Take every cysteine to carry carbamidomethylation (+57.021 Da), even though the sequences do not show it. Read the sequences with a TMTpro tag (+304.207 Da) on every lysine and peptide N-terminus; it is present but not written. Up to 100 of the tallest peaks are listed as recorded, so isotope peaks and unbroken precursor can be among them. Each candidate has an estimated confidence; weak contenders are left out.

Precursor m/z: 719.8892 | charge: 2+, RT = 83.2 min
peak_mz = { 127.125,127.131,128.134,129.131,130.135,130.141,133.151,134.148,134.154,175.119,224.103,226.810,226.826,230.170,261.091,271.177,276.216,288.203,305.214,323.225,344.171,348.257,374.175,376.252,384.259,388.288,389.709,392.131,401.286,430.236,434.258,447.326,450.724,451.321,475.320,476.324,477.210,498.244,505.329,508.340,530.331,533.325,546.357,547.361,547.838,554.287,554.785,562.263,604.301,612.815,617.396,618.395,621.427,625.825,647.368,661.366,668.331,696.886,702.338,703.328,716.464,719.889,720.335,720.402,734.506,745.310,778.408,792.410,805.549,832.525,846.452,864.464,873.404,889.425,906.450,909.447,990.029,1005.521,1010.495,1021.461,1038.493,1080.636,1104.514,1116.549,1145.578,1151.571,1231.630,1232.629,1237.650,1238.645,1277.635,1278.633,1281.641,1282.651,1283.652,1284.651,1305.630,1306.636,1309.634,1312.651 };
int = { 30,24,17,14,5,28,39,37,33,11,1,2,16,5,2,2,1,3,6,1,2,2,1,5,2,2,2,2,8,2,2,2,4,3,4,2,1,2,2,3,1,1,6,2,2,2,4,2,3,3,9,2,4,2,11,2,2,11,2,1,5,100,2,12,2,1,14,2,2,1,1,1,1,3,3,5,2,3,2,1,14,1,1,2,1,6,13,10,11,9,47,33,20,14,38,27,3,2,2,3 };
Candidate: T(+27.99)VNMMELIR
Conf.: very likely, 90%
Alternatives: none close
Modified residues: formylation on T1 | Formula: C55[13C]7H108N14[15N]2O18S2 | Monoisotopic mass: 1437.7644 Da | Mass error: -0.4 ppm | Matched intensity: 53% | Bonds covered: 8 of 8 | Neutral mass: 1437.764 Da
Labelled peaks: 175.119 -> y1, 288.203 -> y2, 401.286 -> y3, 530.331 -> y4, 661.366 -> y5, 792.410 -> y6, 906.450 -> y7, 1005.521 -> y8, 434.258 -> b1, 533.325 -> b2, 647.368 -> b3, 778.408 -> b4, 909.447 -> b5, 1038.493 -> b6, 1151.571 -> b7, 271.177 -> y2-NH3, 384.259 -> y3-NH3, 889.425 -> y7-NH3, 1021.461 -> b6-NH3, 505.329 -> a2, 1010.495 -> a6, 719.889 -> precursor(2+), 374.175 -> internal MEL, 392.131 -> internal MME, 305.214 -> intact tag, 127.125 -> reporter ion, 127.131 -> reporter ion, 128.134 -> reporter ion, 129.131 -> reporter ion, 130.135 -> reporter ion, 130.141 -> reporter ion, 133.151 -> reporter ion, 134.148 -> reporter ion, 134.154 -> reporter ion

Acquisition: The peptides result from digestion with trypsin. Mass spectrometer: Orbitrap Fusion Lumos.